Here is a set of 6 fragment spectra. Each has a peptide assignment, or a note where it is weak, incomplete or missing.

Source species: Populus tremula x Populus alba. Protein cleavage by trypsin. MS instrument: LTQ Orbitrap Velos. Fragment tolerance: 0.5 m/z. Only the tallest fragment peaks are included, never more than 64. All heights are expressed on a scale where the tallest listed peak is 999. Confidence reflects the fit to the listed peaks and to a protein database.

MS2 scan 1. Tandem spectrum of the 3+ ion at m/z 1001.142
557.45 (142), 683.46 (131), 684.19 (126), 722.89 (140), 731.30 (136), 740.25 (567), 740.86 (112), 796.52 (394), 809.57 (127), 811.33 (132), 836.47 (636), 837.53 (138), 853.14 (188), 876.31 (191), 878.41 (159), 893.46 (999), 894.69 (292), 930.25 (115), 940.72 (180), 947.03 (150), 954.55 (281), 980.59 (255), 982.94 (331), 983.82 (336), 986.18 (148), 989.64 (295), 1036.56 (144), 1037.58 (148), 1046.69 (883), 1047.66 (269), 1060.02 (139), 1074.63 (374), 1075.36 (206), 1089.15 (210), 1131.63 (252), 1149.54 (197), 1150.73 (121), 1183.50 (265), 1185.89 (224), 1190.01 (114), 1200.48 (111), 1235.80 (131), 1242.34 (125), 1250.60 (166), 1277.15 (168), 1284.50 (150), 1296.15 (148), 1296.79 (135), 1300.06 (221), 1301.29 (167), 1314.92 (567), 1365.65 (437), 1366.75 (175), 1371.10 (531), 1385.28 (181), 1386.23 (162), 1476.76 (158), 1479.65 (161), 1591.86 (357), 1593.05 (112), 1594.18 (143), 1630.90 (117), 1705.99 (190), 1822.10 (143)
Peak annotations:
y8	836.47
y9 +G	893.46
y19^2+	983.82
b13	1365.65
b14^2+ +L	740.25
b15 +I	1591.86
b15^2+	796.52
b16^2+ +I	853.14
b23^2+	1185.89
b21-H2O^2+	1074.63
y27^2+ or b27^2+	1371.10
y8 13C	837.53
b13 13C	1366.75
b15 13C	1593.05
Match: NM[Oxidation]ITGTSQADC[Carbamidomethyl]AVLIIDSTTGGFEAGIS[Formyl]K
Probability correct: 0.30

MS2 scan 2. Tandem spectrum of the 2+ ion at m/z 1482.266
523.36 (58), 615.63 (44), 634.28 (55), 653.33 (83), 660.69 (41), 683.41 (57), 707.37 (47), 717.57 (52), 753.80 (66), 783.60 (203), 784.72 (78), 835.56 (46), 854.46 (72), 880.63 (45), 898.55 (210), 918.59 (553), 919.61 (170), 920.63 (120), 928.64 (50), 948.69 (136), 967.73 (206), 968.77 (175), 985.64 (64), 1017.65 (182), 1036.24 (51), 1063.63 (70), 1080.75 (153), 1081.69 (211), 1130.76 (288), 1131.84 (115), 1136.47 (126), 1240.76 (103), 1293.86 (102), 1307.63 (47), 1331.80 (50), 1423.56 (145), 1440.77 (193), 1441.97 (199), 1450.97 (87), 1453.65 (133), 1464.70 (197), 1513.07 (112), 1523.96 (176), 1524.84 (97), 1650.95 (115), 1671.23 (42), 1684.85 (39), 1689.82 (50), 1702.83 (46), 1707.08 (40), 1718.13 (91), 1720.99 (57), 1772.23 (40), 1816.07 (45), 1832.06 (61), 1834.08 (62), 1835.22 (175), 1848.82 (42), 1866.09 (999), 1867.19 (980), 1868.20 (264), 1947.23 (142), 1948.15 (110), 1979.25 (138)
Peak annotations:
y9	918.59
y10 +V	1017.65
y11 +L	1130.76
y12 +Y	1293.86
y13 +F	1440.77
y17	1866.09
y18 +L	1979.25
y23^2+	1240.76
b7	783.60
b8 +D	898.55
b9 +S	985.64
b14	1523.96
b16 +FY	1834.08
b17 +L	1947.23
y25-H2O^2+	1331.80
b5-H2O	523.36
b8-H2O	880.63
b9-H2O	967.73
b10-H2O	1080.75
b10-NH3	1081.69
b16-H2O	1816.07
b7 13C	784.72
y9 13C	919.61
y11 13C	1131.84
b14 13C	1524.84
y17 13C	1867.19
b17 13C	1948.15
Match: [Carbamidomethyl]-LILSGELDSLPEQAFYLVGNIDEATAK
Probability correct: 0.35

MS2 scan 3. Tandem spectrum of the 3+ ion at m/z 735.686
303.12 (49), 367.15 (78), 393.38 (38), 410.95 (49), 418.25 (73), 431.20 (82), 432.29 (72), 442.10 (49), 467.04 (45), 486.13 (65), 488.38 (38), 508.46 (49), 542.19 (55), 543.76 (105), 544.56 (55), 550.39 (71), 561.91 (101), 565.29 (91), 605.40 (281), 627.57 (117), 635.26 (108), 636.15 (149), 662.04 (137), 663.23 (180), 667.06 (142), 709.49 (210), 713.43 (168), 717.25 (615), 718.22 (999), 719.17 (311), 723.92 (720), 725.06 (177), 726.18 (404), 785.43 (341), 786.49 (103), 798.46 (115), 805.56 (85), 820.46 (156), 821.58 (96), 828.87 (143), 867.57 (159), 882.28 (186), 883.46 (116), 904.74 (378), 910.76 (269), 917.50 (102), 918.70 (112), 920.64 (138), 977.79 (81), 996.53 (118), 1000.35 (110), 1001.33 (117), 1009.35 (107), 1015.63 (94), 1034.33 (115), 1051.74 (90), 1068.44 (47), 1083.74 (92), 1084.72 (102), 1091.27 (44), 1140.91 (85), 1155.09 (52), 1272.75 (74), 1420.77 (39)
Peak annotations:
y3 +AGR	303.12
y4 +N[Deamidated]	418.25
y5 +F	565.29
y7^2+ +PA	367.15
y8 +S	820.46
y8^2+	410.95
y11^2+ +STN	561.91
y12^2+ +S	605.40
y13^2+ +L	662.04
y14^2+ +L	718.22
y19^2+	1009.35
b9	996.53
b10 +S	1083.74
b10^2+	542.19
b15^2+	785.43
y9-NH3	917.50
y14-H2O^2+	709.49
y18-H2O^2+	918.70
b12-H2O^2+	627.57
y6 or b12^2+	636.15
y8 13C	821.58
Match: TSYGFDVLLSSTNSPAFN[Deamidated]AGR
Probability correct: 0.98
Formula: C97H145N25O34 | Bonds covered: 11 of 20

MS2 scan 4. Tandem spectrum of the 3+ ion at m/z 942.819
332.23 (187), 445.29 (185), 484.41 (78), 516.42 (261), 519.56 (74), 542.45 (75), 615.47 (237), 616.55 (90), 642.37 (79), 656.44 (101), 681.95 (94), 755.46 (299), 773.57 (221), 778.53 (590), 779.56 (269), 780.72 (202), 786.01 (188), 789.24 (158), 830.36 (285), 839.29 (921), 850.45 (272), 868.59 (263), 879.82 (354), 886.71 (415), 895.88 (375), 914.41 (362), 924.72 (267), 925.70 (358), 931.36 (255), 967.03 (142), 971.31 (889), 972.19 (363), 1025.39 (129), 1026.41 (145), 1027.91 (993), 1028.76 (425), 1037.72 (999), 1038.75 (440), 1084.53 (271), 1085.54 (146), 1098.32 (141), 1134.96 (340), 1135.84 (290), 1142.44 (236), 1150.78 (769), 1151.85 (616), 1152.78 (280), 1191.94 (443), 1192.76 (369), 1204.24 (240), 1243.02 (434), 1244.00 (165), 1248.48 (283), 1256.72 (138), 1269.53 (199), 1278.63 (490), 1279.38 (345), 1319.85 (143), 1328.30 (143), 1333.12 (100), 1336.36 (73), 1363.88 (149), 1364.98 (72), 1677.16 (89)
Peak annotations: no assignments
Match: no reliable match

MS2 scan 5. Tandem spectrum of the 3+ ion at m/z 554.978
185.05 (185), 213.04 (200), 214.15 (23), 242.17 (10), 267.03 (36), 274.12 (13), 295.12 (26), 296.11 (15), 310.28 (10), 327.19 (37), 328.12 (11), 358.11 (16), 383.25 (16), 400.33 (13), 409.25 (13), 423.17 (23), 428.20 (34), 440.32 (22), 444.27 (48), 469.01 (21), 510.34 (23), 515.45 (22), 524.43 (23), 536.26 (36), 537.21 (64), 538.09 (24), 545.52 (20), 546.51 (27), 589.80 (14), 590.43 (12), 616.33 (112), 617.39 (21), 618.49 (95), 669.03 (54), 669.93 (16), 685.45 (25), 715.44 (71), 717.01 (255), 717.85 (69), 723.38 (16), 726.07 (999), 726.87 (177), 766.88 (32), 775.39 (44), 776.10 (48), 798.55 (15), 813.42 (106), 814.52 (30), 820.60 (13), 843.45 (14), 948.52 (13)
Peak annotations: no assignments
Match: no reliable match

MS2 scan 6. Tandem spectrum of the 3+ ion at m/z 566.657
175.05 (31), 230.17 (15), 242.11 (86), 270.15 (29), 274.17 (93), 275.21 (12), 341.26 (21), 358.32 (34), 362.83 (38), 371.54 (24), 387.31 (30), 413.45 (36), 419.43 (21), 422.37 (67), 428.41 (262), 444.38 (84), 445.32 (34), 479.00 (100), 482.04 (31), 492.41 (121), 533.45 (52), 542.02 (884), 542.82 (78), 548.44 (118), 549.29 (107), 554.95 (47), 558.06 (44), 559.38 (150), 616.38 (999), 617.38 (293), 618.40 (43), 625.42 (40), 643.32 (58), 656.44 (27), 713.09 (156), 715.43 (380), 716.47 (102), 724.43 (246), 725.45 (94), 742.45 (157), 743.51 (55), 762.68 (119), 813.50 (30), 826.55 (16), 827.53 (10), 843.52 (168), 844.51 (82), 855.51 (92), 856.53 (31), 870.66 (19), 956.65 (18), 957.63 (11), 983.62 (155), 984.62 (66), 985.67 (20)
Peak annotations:
y1 +R	175.05
y2 +V	274.17
y3 +I	387.31
y4 +G	444.38
y5 +D	559.38
y6 +G	616.38
y7 +V	715.43
y7^2+	358.32
y8 +Q	843.52
y8^2+	422.37
y9 +L	956.65
y9^2+	479.00
b2 +[Carbamidomethyl]-IV	270.15
b6	643.32
b7 +V	742.45
b8 +L	855.51
b8^2+	428.41
b9 +Q	983.62
b9^2+	492.41
b10^2+ +V	542.02
b13^2+ +GDG	656.44
b14^2+ +I	713.09
b15^2+ +V	762.68
y8-H2O^2+	413.45
b6-H2O	625.42
b7-H2O	724.43
b8-H2O^2+	419.43
y4 13C	445.32
y6 13C	617.38
y7 13C	716.47
b7 13C	743.51
y8 13C	844.51
b8 13C	856.53
y9 13C	957.63
b9 13C	984.62
Match: [Carbamidomethyl]-IVNTGTVLQVGDGIVR
Probability correct: 0.55